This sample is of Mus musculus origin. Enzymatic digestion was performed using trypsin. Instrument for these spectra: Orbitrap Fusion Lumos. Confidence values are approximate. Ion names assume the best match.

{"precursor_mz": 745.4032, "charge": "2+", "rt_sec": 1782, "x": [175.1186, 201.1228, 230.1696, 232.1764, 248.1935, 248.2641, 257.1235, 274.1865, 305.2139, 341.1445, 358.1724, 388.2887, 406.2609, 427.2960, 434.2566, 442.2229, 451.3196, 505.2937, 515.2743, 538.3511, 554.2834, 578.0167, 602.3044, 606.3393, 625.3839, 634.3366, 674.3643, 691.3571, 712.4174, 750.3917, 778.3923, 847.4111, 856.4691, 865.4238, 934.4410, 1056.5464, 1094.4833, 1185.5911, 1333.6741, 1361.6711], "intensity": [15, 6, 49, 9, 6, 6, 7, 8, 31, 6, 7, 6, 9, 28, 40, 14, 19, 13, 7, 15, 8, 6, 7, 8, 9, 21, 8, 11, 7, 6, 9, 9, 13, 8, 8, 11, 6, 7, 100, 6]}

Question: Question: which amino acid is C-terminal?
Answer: K = lysine.

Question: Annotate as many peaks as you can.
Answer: b1 434.2566 | whole tag 305.2139 | b3 634.3366 | y1 451.3196 | y2 538.3511 | b2 505.2937 | y6 856.4691 | y8 1056.5464 | b4 691.3571 | b6-H2O 847.4111 | y3 625.3839 | a1 406.2609 | b5 778.3923 | b7-H2O 934.4410 | b6 865.4238 | a3 606.3393 | y4 712.4174 | a5 750.3917

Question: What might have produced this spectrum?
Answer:
* (tmtpro)-EAEGSSSSK(tmtpro), probability 99%

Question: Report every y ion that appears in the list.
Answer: y1, y2, y3, y4, y6 and y8.

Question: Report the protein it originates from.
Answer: Mediator of RNA polymerase II transcription subunit 12 (Med12, A2AGH6), residues 649 to 657.